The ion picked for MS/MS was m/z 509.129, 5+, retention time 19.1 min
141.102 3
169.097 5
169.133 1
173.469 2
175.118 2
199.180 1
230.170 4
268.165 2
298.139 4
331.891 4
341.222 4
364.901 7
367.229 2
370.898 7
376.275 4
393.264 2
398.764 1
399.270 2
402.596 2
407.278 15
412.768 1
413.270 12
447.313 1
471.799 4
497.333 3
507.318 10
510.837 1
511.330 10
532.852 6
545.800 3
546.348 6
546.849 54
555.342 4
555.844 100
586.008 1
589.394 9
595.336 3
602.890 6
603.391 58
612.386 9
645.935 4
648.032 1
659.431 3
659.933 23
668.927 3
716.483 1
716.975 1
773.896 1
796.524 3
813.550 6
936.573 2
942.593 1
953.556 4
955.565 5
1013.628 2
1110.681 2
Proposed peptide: (+229.16)-HTK(+229.16)PVAIIIPAEPALK(+229.16)R [99%]
Molecular formula: C110[13C]12H208N27[15N]3O27 | Calculated mass: 2540.6139 Da | Cleavages seen: 11 of 16 | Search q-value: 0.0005 | Neutral mass: 2540.609 Da
Assigned peaks:
175.118 → y1
813.550 → y5
407.278 → y5²⁺
942.593 → y6
471.799 → y6²⁺
1013.628 → y7
507.318 → y7²⁺
1110.681 → y8
555.844 → y8²⁺
370.898 → y8³⁺
612.386 → y9²⁺
668.927 → y10²⁺
367.229 → b1
413.270 → b3²⁺
511.330 → b5²⁺
341.222 → b5³⁺
546.849 → b6²⁺
364.901 → b6³⁺
603.391 → b7²⁺
402.596 → b7³⁺
659.933 → b8²⁺
796.524 → y5-NH3
398.764 → y5-NH3²⁺
141.102 → int. PA-CO
169.097 → int. PA
268.165 → int. PVA
298.139 → int. PAE
230.170 → tag ion

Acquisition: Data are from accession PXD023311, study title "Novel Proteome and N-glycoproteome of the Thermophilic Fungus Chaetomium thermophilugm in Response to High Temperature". Species sampled: Thermochaetoides thermophila. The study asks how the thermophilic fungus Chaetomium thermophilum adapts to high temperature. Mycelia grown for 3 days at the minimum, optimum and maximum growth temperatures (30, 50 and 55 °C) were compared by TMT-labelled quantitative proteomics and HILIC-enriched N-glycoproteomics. Proteolytic enzyme: trypsin. These are HCD spectra acquired on Q Exactive Plus.